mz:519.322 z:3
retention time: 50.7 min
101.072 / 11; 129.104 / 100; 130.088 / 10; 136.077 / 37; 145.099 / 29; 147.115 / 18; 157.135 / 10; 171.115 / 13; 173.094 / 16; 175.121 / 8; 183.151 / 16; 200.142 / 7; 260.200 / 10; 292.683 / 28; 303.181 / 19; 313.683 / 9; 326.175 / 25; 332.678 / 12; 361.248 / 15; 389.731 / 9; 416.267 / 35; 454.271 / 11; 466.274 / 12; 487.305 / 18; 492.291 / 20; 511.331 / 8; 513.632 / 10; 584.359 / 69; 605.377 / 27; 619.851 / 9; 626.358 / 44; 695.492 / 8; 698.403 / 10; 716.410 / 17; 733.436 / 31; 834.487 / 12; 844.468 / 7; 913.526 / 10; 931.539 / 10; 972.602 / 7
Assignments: {"y6": 584.359, "imm. Y": 136.077, "y4": 416.267, "y6++": 292.683, "y3": 303.181, "y5": 487.305, "y7": 698.403, "b7": 695.492, "y1": 175.121, "b9": 972.602}
Proposed sequence: LKLVALGYNPALGAR (high, 98%)
PTMs: none
Elemental formula: C72H122N20O18
Share of listed intensity explained: 31%
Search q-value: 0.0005
Source protein: ATP-dependent Clp protease ATP-binding subunit (KII88_03160, A0AB35FY37)
Order not fixed by the main ion series: L1-G7, G13-A14

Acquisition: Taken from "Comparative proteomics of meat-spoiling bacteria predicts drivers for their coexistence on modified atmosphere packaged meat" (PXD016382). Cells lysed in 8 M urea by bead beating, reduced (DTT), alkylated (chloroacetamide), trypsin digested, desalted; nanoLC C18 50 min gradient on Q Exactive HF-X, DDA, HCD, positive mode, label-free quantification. Proteolysis was carried out with trypsin. Setup: Q Exactive HF-X, HCD.